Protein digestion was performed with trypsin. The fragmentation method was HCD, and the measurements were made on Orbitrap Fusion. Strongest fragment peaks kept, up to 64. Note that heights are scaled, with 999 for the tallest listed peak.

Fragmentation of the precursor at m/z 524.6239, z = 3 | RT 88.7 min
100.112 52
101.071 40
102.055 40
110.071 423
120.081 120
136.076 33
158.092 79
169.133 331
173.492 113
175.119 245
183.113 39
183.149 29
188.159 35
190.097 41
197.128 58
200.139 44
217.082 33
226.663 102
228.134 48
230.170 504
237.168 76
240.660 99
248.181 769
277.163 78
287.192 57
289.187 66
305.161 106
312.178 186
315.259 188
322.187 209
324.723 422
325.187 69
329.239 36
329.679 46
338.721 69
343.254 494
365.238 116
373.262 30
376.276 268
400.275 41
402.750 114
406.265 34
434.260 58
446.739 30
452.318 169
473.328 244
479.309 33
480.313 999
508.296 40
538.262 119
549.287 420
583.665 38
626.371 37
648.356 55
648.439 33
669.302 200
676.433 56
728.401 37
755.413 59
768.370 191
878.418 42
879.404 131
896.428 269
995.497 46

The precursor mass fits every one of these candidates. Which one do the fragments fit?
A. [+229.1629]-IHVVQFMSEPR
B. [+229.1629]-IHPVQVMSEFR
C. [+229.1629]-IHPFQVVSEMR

B, i.e. [+229.1629]-IHPVQVMSEFR.

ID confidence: high
Peak identities: 175.119: y1 | 322.187: y2 | 538.262: y4 | 669.302: y5 | 768.370: y6 | 896.428: y7 | 995.497: y8 | 343.254: b1 | 480.313: b2 | 240.660: b2²⁺ | 289.187: b3²⁺ | 676.433: b4 | 338.721: b4²⁺ | 402.750: b5²⁺ | 158.092: y1-NH3 | 305.161: y2-NH3 | 878.418: y7-H2O | 879.404: y7-NH3 | 315.259: a1 | 452.318: a2 | 648.439: a4 | 169.133: internal PV-CO | 197.128: internal PV | 200.139: internal VQ-CO | 217.082: internal SE | 228.134: internal VQ | 325.187: internal PVQ | 101.071: immonium Q | 102.055: immonium E | 110.071: immonium H | 120.081: immonium F | 230.170: tag ion